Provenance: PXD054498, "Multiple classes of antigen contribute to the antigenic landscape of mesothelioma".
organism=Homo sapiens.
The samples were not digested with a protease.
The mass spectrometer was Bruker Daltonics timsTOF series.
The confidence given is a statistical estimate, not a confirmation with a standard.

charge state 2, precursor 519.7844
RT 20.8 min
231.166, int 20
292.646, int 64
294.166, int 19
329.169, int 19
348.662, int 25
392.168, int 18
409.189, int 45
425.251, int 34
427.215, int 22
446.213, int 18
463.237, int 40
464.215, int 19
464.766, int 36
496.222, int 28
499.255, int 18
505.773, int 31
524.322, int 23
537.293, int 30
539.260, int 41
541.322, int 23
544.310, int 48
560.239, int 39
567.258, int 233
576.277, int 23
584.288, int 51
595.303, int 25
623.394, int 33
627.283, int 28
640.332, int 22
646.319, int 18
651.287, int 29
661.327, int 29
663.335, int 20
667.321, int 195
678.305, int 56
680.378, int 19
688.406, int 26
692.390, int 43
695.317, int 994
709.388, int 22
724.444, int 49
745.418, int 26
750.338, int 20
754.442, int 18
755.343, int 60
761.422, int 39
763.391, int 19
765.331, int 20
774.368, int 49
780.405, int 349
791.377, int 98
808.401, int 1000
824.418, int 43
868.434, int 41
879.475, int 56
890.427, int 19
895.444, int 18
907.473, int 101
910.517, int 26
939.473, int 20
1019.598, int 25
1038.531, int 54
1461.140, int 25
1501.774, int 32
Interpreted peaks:
m/z 231.166: y2
m/z 294.166: b2
m/z 409.189: b3
m/z 496.222: b4
m/z 567.258: b5
m/z 695.317: b6
m/z 808.401: b7
m/z 907.473: b8
m/z 392.168: b3-NH3
m/z 791.377: b7-NH3
m/z 890.427: b8-NH3
m/z 539.260: a5
m/z 667.321: a6
m/z 780.405: a7
m/z 879.475: a8
Best match: RHDSAQLVL [99%]
Formula: C44H75N15O14; Theoretical neutral mass: 1037.5618 Da; Bond coverage: 7 of 8; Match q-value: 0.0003; Source protein: Disintegrin and metalloproteinase domain-containing protein 9 (ADAM9, Q13443); Protein's organism: Homo sapiens; Observed mass: 1037.554 Da